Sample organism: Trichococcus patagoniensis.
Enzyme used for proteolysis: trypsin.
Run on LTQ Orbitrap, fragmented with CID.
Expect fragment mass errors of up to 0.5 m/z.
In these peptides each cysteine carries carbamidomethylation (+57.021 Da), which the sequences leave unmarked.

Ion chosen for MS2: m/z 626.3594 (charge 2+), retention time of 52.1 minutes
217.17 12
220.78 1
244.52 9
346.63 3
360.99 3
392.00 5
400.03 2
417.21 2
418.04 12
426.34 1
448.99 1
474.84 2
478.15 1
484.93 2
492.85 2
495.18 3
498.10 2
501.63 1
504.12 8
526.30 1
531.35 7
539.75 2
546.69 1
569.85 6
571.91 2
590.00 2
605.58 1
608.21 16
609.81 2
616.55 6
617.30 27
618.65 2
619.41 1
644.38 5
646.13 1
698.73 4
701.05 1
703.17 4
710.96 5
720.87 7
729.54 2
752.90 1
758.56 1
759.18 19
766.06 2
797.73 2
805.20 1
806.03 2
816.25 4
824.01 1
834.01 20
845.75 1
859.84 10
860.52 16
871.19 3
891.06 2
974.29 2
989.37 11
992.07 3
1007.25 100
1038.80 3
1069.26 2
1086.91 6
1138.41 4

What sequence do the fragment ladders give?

The precursor at m/z 626.3594, charge 2+, has a neutral mass of 1250.704 Da.

y ions read from the C-terminal end; the starting point is water plus a proton (19.018):
y? 360.99: +341.97 = maybe R + W; order not shown
y? 418.04: +57.05 = G
y? 531.35: +113.31 = L/I
y? 644.38: +113.03 = L/I
y? 759.18: +114.80 = D
y? 860.52: +101.34 = T
y? 1007.25: +146.73 = F
y? 1138.41: +131.16 = M
What is left from the last y ion to MH+: 113.30 = L/I

In the b series, reading runs from the N-terminus and begins at a proton (1.007):
b? 392.00: +390.99 = residues not identified by this step
b? 608.21: +216.21 = maybe D + T, or E + S; order not shown
b? 834.01: +225.80 = maybe E + P, or L/I + L/I; order not shown

Together the steps give LMFTDLLG<341.97>, with each open stretch written as its mass. L is written for L/I.

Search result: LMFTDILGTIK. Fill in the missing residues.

Gap 341.97 -> TIK (342.227)
Total: 1250.694 Da calculated, 1250.704 Da from the precursor.

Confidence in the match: 99%
Marked peaks: y9 1007.25, parent-H2O++ 617.30, b7 834.01, y7 759.18, y8 860.52, b5 608.21, y4 418.04, a2 217.17, y9-H2O 989.37, y9++ 504.12, y5 531.35, y10++ 569.85, b3 392.00, y6 644.38, y10 1138.41, b7-H2O 816.25, b6-H2O 703.17, y3 360.99, b5-H2O 590.00, y4-H2O 400.03